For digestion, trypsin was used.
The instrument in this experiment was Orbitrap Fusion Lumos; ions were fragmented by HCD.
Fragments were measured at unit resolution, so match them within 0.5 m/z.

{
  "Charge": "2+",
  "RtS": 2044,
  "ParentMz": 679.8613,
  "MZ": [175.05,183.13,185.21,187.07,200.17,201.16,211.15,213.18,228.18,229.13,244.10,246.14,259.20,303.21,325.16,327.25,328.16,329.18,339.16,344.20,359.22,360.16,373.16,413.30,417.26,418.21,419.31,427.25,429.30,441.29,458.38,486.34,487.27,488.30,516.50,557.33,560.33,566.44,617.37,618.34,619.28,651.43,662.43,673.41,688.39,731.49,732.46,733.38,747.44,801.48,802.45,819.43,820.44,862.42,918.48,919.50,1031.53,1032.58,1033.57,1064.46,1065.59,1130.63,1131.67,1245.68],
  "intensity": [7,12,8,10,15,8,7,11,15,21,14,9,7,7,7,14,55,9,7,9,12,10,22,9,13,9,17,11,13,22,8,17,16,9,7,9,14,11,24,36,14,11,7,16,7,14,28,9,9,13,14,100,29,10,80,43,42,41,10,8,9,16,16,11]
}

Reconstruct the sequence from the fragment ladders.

The precursor, m/z 679.8613 with charge state 2+, has neutral mass 1357.708 Da.

y series, reading in from the C-terminus, initial value water plus a proton (19.018):
y1 175.05: +156.03 = R
y2 246.14: +71.09 = A
y3 359.22: +113.08 = L/I
y4 488.30: +129.08 = E
y5 617.37: +129.07 = E
y6 732.46: +115.09 = D
y7 819.43: +86.97 = S
y8 918.48: +99.05 = V
y9 1031.53: +113.05 = L/I
y10 1130.63: +99.10 = V
y11 1245.68: +115.05 = D
Spacing between the final y ion and MH+: 113.04 = L/I

In the b series, reading runs from the N-terminus and begins at a proton (1.007):
b2 229.13: +228.12 = possibly D + L/I, or E + V, or M + P, or N + N (order not shown)
b3 328.16: +99.03 = V
b4 441.29: +113.13 = L/I

The matched sequence, IDVLVSDEELAR, has a theoretical mass of 1357.709 Da. Caveat: nothing in these steps tells L from I.

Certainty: 99%
Explained peaks: {"y7": 819.43, "y8": 918.48, "b3": 328.16, "y8 13C": 919.50, "y9": 1031.53, "y7 13C": 820.44, "y6": 732.46, "y5": 617.37, "b4": 441.29, "b2": 229.13, "y10": 1130.63, "y2-H2O": 228.18, "y3": 359.22, "y11": 1245.68, "y4": 488.30, "a4": 413.30, "y2": 246.14, "y6 13C": 733.38, "b2-H2O": 211.15, "y1": 175.05, "y9^2": 516.50}